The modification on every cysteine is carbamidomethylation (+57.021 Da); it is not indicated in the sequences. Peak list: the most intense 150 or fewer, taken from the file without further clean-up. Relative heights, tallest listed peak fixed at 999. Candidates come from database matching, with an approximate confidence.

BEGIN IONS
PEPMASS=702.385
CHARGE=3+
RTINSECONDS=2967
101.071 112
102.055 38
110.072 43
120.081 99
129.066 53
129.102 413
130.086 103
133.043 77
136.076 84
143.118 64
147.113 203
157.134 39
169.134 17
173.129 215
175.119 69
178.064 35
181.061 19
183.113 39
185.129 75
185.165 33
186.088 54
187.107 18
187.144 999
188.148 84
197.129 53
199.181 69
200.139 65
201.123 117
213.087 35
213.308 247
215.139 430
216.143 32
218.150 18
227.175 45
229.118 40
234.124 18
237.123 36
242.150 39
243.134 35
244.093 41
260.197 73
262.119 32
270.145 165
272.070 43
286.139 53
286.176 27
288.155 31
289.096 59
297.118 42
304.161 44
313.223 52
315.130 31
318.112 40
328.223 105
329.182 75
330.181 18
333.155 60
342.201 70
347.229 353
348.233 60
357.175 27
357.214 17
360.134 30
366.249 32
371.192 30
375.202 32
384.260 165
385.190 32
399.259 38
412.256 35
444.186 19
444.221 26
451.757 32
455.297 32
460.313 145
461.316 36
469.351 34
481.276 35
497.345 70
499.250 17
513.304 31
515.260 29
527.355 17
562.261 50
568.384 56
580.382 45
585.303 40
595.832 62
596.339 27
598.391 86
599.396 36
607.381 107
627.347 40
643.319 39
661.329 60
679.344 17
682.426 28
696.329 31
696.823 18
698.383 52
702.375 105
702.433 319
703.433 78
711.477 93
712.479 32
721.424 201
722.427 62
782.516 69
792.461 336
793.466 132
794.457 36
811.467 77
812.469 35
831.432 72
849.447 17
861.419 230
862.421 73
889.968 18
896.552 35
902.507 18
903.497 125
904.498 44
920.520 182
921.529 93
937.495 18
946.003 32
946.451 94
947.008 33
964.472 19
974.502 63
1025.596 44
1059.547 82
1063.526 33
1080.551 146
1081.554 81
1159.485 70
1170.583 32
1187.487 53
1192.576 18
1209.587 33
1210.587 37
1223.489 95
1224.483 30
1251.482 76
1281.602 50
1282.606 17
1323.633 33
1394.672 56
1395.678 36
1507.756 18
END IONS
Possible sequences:
- TLLAKAIANECQANFISIK: 99%
Explained intensity: 63%
Bonds covered: 17 of 18
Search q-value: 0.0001
Stretches of unproven order: T1-L2
Interpreted peaks: 187.144 -> a2, 215.139 -> b2, 129.102 -> y1-H2O, 347.229 -> y3, 792.461 -> y7, 173.129 -> int(IS-CO), 147.113 -> y1, 721.424 -> y6, 920.520 -> y8, 384.260 -> int(LAKA), 1080.551 -> y9, 460.313 -> y4, 793.466 -> y7 iso1, 903.497 -> y8-NH3, 201.123 -> int(IS), 101.071 -> Q immonium, 607.381 -> y5, 328.223 -> b3, 130.086 -> y1-NH3, 120.081 -> F immonium, 711.477 -> b7, 921.529 -> y8 iso1, 598.391 -> b6, 188.148 -> a2 iso1, 1081.554 -> y9 iso1, 133.043 -> C(cam) immonium, 185.129 -> int(LA), 260.197 -> y2, 199.181 -> int(LL-CO), 782.516 -> b8, 200.139 -> int(AK), 722.427 -> y6 iso1, 333.155 -> int(ANF), 348.233 -> y3 iso1, 289.096 -> int(CQ), 1394.672 -> y12, 186.088 -> int(AN), 197.129 -> b2-H2O, 313.223 -> int(LAK), 227.175 -> int(LL), 580.382 -> b6-H2O, 904.498 -> y8-NH3 iso1, 1025.596 -> b10, 297.118 -> int(ANE-H2O), 244.093 -> int(NE), 157.134 -> int(LA-CO), 183.113 -> int(IS-H2O), 399.259 -> b4, 102.055 -> E immonium, 1210.587 -> y10 iso1, 461.316 -> y4 iso1, 599.396 -> b6 iso1, 1395.678 -> y12 iso1, 896.552 -> b9, 1209.587 -> y10, 1063.526 -> y9-NH3, 1323.633 -> y11, 451.757 -> y8-H2O^2, 946.003 -> y17^2, 712.479 -> b7 iso1, 216.143 -> b2 iso1, 262.119 -> int(NF), 375.202 -> int(NFI), 315.130 -> int(ANE), 513.304 -> b10^2, 360.134 -> int(CQA), 234.124 -> int(NF-CO), 1192.576 -> y10-NH3, 902.507 -> y8-H2O, 1507.756 -> y13, 937.495 -> y17-NH3^2, 527.355 -> b5

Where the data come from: The sample: material: SDS-PAGE gel band of immunoprecipitate; treatment: immunoprecipitation with monoclonal antibody; extract: antibody pull-down, in-gel digest. Digest: trypsin. Fragmentation mode: HCD.